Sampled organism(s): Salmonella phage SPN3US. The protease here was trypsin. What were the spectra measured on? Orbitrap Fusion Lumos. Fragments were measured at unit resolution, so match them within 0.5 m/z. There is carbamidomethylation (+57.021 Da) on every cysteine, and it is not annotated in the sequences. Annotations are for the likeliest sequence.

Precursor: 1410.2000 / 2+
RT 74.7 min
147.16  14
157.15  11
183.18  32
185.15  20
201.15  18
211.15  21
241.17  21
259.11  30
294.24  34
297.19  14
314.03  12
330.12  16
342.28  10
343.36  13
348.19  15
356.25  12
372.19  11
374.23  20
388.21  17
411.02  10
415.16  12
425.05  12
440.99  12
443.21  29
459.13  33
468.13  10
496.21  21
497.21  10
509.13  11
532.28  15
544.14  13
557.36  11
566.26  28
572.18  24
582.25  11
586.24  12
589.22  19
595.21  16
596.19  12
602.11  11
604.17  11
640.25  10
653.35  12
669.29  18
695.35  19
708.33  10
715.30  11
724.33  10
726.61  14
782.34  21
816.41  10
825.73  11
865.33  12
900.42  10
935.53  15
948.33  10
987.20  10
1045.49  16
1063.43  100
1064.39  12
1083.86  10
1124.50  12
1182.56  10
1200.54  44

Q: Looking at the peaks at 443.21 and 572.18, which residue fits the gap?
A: A residue mass of 129.04, that of glutamate (E), matches the observed gap of 128.97.

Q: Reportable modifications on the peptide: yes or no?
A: Yep: oxidation on M12.

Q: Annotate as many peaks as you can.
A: y10 1063.43; y11 1200.54; y2 294.24; b4 443.21; y5 566.26; b5 572.18; b7 782.34; b2 185.15; y6 695.35; b6 669.29; y10-H2O 1045.49; y1 147.16; a5 544.14; y8 865.33; b3 314.03; y20^2 1124.50; a4 415.16; y10 iso1 1064.39; y4 509.13; a2 157.15; y11-H2O 1182.56

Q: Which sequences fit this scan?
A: IAEEEPIYTEAM[Oxidation]IIHPTGLEGNTFK, probability 99%

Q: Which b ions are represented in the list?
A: b2, b3, b4, b5, b6 and b7.

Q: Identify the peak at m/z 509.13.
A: The ion observed at m/z 509.13 is y4. It represents the last 4 residues (NTFK), charge 1+.

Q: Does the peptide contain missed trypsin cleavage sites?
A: The peptide contains none.

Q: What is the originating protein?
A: Uncharacterized protein (SPN3US_0230, G5DEX3), residues 148 to 172.